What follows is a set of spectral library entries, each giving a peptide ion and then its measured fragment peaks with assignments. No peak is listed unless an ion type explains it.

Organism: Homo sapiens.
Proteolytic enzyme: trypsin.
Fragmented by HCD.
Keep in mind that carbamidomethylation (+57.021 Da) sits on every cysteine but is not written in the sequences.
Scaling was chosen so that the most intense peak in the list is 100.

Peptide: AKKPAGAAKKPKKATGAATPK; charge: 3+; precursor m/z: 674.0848
  147.113 (int. 10) y1
  200.139 (int. 49) b2
  226.154 (int. 17) y2-H2O
  244.165 (int. 52) y2
  257.196 (int. 11) internal KK
  297.155 (int. 16) internal PAGA
  328.235 (int. 17) b3
  345.211 (int. 5) y3
  368.192 (int. 20) internal PAGAA
  496.289 (int. 15) internal PAGAAK
  535.319 (int. 5) y11^2
  607.708 (int. 5) y19^3
  624.385 (int. 23) b7
  716.403 (int. 6) y8
  826.478 (int. 13) y9-H2O
  838.004 (int. 17) y18-H2O^2
  838.501 (int. 20) y18-NH3^2
  844.486 (int. 6) y9
  847.008 (int. 100) y18^2
  889.049 (int. 5) b19^2
  911.056 (int. 10) y19^2
  1069.635 (int. 30) y11
  1197.739 (int. 8) y12
Certainty: confident

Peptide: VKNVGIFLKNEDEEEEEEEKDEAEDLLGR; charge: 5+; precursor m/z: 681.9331
  241.082 (int. 29) internal EE-H2O
  245.077 (int. 9) internal ED
  259.092 (int. 27) internal EE
  316.114 (int. 10) internal DEA
  342.213 (int. 10) b3
  345.224 (int. 100) y3
  441.281 (int. 9) b4
  458.308 (int. 55) y4
  573.336 (int. 79) y5
  611.391 (int. 24) b6
  637.817 (int. 8) y11^2
  684.367 (int. 8) y6-H2O
  702.380 (int. 35) y6
  757.853 (int. 9) y13-H2O^2
  766.856 (int. 14) y13^2
  773.416 (int. 18) y7
  808.421 (int. 8) b14^2
  822.373 (int. 8) y14-H2O^2
  831.376 (int. 10) y14^2
  902.455 (int. 10) y8
  1017.485 (int. 25) y9
Certainty: confident

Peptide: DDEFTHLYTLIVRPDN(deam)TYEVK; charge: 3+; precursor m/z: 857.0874
  102.055 (int. 21) Imm-E
  110.071 (int. 27) Imm-H
  120.081 (int. 15) Imm-F
  129.102 (int. 46) y1-H2O
  130.086 (int. 41) y1-NH3
  136.076 (int. 27) Imm-Y
  147.113 (int. 89) y1
  203.066 (int. 7) a2
  211.118 (int. 5) internal TH-CO
  223.156 (int. 5) internal HL-CO
  228.171 (int. 8) y2-H2O
  231.061 (int. 32) b2
  239.114 (int. 13) internal TH
  246.181 (int. 100) y2
  251.150 (int. 14) internal HL
  332.108 (int. 7) a3
  357.213 (int. 9) y3-H2O
  360.104 (int. 66) b3
  375.224 (int. 10) y3
  479.177 (int. 4) a4
  507.171 (int. 9) b4
  608.220 (int. 13) b5
  639.335 (int. 38) y5
  717.285 (int. 12) a6
  727.270 (int. 8) b6-H2O
  745.278 (int. 35) b6
  754.365 (int. 18) y6
  966.440 (int. 14) y8
  1021.429 (int. 14) b8
  1235.564 (int. 6) b10
Certainty: confident